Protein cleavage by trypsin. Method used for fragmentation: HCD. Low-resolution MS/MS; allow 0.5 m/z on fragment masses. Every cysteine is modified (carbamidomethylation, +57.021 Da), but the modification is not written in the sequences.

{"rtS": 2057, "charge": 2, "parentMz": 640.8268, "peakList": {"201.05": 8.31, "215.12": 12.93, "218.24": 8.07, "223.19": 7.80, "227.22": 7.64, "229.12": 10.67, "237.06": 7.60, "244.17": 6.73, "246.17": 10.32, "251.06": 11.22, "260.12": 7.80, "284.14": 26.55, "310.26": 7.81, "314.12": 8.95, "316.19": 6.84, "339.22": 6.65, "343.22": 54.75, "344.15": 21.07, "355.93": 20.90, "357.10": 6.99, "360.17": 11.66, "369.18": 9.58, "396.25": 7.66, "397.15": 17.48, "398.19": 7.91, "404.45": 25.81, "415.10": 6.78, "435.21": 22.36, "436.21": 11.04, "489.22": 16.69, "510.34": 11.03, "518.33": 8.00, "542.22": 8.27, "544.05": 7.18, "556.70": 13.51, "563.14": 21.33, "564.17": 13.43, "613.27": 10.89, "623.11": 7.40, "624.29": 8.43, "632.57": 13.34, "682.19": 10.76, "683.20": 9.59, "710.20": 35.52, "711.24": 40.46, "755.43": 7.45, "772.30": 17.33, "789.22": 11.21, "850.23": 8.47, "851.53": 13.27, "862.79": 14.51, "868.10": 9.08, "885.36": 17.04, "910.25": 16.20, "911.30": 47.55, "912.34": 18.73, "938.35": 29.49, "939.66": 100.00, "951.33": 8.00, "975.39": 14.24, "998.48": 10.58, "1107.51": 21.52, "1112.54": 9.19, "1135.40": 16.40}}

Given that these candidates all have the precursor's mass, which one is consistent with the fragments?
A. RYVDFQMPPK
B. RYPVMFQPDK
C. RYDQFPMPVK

Option C: RYDQFPMPVK.

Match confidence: high
Fragment annotation: {"y(2)": 246.17, "y(3)": 343.22, "b(3)": 435.21, "b(4)": 563.14, "b(5)": 710.20, "b(7)": 938.35, "b(8)++": 518.33, "y(2)-NH3": 229.12, "y(9)-NH3": 1107.51, "b(6)-H2O": 789.22}